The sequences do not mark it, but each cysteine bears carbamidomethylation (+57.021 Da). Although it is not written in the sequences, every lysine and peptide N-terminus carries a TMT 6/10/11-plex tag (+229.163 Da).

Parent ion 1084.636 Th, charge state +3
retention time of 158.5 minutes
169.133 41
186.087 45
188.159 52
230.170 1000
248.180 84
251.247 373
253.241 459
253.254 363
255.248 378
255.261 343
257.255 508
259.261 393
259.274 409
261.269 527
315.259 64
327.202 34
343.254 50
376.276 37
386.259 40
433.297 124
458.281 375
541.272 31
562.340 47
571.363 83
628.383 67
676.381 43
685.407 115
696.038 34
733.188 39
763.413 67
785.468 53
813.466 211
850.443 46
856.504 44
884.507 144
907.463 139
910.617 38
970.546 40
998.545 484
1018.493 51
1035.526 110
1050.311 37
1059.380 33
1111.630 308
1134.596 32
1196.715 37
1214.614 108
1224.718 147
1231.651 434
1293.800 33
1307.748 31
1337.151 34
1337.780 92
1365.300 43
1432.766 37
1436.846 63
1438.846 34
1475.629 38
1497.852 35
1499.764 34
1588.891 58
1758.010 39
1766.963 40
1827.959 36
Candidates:
1. LN[Deamidated]LGGQANIIIVNLKPVQGSSNEGK, 99%
PTMs: deamidation on N2 | Formula: C135[13C]12H250N35[15N]3O43 | Bond coverage: 21 of 24 | Stretches of unproven order: I11-L14
Annotated peaks:
y1	376.276
y2	433.297
y3	562.340
y4	676.381
y5	763.413
y6	850.443
y7	907.463
y8	1035.526
y9	1134.596
y10	1231.651
y11	1588.891
b1	343.254
b2	458.281
b3	571.363
b4	628.383
b5	685.407
b6	813.466
b7	884.507
b8	998.545
b9	1111.630
b10	1224.718
y8-NH3	1018.493
y10-NH3	1214.614
a1	315.259
a6	785.468
a7	856.504
a8	970.546
a10	1196.715
internal IVN	327.202
cleaved tag	230.170

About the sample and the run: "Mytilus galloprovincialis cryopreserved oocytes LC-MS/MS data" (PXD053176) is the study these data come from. Species: Mytilus galloprovincialis. Sample conditions: material: oocytes; multiplexed conditions: seawater control, DMSO 1.5 M, ethylene glycol 1.5 M, each cryoprotectant with flash freezing or monitored slow freezing; fraction: 8. The digesting enzyme was trypsin. Spectrometer: LTQ Orbitrap Elite.